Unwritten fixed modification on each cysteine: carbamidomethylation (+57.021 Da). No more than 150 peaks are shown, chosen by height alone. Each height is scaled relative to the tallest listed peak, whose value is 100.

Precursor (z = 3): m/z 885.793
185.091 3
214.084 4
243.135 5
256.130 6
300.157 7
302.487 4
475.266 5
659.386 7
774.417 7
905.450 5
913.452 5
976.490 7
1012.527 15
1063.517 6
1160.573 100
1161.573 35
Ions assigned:
- y5, 475.266
- y7 +AL, 659.386
- y8 +D, 774.417
- y9 +M, 905.450
- y10 +A, 976.490
- y11 +S, 1063.517
- y12 +P, 1160.573
- b2 +IE, 243.135
- b8, 913.452
- b9 +V, 1012.527
- internal PS, 185.091
- internal PSA, 256.130
- internal LAD, 300.157
- y12 isotope, 1161.573
Hits:
1) IEVNTELNVLADAIPSAMDALSVGGR (0.90)
Monoisotopic mass: 2654.3585 Da; Backbone bonds with an ion: 10 of 25; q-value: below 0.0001; Measured neutral mass: 2654.357 Da; Residues the ladder does not order: I1-E2, V3-N8, L10-I14, A20-L21, S22-R26

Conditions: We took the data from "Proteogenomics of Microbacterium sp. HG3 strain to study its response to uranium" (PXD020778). organism=Microbacterium sp. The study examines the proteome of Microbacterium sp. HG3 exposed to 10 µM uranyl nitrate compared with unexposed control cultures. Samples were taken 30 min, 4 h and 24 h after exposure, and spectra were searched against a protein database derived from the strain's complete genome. The sample: strain: HG3. Proteins were proteolysed with trypsin. Data were collected on Q Exactive HF.